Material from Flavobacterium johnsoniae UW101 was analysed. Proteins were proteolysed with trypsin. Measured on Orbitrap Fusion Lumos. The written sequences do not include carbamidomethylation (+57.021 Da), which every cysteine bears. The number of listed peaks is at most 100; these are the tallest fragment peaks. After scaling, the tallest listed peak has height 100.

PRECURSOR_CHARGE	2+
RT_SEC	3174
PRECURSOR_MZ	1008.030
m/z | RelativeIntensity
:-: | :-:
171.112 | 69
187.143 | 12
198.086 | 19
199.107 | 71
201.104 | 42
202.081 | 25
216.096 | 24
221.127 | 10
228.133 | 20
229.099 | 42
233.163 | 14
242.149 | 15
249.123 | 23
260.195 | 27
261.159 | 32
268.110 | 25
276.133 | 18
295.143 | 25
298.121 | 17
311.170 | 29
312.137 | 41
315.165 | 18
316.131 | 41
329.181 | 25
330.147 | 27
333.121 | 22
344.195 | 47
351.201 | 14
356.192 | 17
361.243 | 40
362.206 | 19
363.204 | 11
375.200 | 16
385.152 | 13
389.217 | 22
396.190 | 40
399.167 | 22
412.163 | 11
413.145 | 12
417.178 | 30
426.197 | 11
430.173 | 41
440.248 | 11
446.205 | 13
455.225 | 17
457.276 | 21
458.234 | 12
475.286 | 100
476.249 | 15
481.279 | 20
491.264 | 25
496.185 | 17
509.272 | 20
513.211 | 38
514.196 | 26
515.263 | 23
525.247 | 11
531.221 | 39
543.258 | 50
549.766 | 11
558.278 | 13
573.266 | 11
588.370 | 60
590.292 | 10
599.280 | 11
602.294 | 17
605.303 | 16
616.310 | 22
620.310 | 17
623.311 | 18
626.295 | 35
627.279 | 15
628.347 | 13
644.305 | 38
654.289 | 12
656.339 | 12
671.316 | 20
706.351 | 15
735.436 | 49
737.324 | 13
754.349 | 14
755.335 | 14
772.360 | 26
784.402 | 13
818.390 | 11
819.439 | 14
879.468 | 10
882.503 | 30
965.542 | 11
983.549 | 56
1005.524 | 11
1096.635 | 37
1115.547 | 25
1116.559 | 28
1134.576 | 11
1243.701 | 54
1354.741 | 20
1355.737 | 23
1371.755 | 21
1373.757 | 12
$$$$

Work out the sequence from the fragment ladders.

The precursor, m/z 1008.030 with charge state 2+, has neutral mass 2014.045 Da.

y ladder, starting at 19.018 for water plus a proton, read from the C-terminus:
y2 260.195: +241.177 = perhaps K + L/I (order unknown)
y3 361.243: +101.048 = T
y4 475.286: +114.043 = N
y5 588.370: +113.084 = L/I
y6 735.436: +147.066 = F
y7 882.503: +147.067 = F
y8 983.549: +101.046 = T
y9 1096.635: +113.086 = L/I
y10 1243.701: +147.066 = F
y11 1371.755: +128.054 = Q
Difference between MH+ and the last y ion: 643.30 = a stretch of undetermined residues

Series: b; read from: N-terminus; start: a proton (1.007):
b2 199.107: +198.100 = perhaps P + T (order unknown)
b3 330.147: +131.040 = M
b4 417.178: +87.031 = S
b5 531.221: +114.043 = N
b6 644.305: +113.084 = L/I
b7 772.360: +128.055 = Q

The steps fix {198.100}MSNLQFLTFFLNT{241.177}, where a mass stands for residues that they leave open. L stands for leucine or isoleucine, which have the same mass.

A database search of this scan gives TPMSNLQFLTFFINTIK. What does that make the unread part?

198.100 = TP (calculated 198.100)
241.177 = IK (calculated 241.179)
Total: 2014.060 Da calculated, 2014.045 Da from the precursor.

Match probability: 0.99
What each peak is: 171.11 (a2) | 198.09 (internal NT-H2O) | 199.11 (b2) | 201.10 (internal PM-CO) | 202.08 (internal SN) | 216.10 (internal NT) | 221.13 (internal TF-CO) | 228.13 (internal NL) | 229.10 (internal PM) | 233.16 (internal FL-CO) | 242.15 (internal LQ) | 249.12 (internal TF) | 260.20 (y2) | 261.16 (internal FL) | 276.13 (internal QF) | 295.14 (internal FF) | 298.12 (internal PMS-H2O) | 311.17 (internal INT-H2O) | 312.14 (b3-H2O) | 315.17 (internal SNL) | 316.13 (internal PMS) | 329.18 (internal INT) | 330.15 (b3) | 333.12 (internal MSN) | 344.20 (internal FLT-H2O) | 356.19 (internal NLQ) | 361.24 (y3) | 362.21 (internal FLT) | 375.20 (internal FIN) | 389.22 (internal LQF) | 396.19 (internal TFF) | 399.17 (b4-H2O) | 417.18 (b4) | 430.17 (internal PMSN) | 446.21 (internal MSNL) | 457.28 (y4-H2O) | 475.29 (y4) | 476.25 (internal FINT) | 509.27 (internal FLTF) | 513.21 (b5-H2O) | 514.20 (b5-NH3) | 531.22 (b5) | 543.26 (internal PMSNL) | 588.37 (y5) | 616.31 (a6) | 626.30 (b6-H2O) | 627.28 (b6-NH3) | 644.31 (b6) | 671.32 (internal PMSNLQ) | 735.44 (y6) | 754.35 (b7-H2O) | 755.34 (b7-NH3) | 772.36 (b7) | 882.50 (y7) | 965.54 (y8-H2O) | 983.55 (y8) | 1096.64 (y9) | 1115.55 (b10-H2O) | 1116.56 (b10-H2O isotope) | 1243.70 (y10) | 1354.74 (y11-NH3) | 1355.74 (y11-NH3 isotope) | 1371.76 (y11)